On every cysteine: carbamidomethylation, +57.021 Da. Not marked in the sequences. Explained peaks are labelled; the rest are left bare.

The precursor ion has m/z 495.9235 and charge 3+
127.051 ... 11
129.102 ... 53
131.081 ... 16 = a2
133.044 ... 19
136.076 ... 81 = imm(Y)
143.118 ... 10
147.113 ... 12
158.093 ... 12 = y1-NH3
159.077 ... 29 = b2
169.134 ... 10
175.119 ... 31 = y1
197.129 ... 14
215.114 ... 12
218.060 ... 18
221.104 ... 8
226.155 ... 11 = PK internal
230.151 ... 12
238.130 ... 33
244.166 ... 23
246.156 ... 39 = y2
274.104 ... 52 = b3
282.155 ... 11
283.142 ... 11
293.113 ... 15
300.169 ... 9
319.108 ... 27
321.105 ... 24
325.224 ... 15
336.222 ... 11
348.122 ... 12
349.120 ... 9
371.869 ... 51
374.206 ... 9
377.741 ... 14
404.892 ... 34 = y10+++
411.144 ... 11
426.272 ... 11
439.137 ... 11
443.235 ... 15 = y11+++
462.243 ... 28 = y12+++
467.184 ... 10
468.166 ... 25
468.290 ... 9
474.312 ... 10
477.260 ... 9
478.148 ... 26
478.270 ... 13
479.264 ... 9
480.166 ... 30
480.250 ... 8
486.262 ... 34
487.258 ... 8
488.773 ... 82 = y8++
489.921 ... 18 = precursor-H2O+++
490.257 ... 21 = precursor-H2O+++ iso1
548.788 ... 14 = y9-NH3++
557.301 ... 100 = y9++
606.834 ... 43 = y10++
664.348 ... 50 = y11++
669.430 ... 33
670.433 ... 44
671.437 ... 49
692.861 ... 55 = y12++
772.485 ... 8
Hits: {"TGDVHGRYPKEAR": 0.99}
Chemical formula: C63H100N22O20 | Error: +0.2 ppm | Intensity explained: 47% | Order not shown by the fragments: G6-E11

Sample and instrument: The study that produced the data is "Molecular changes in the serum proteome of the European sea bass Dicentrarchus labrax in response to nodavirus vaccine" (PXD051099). The biological material was derived from Dicentrarchus labrax. Recorded for this sample: material: blood serum. The peptides come from proteins digested with trypsin. Data acquired on Orbitrap Exploris 480.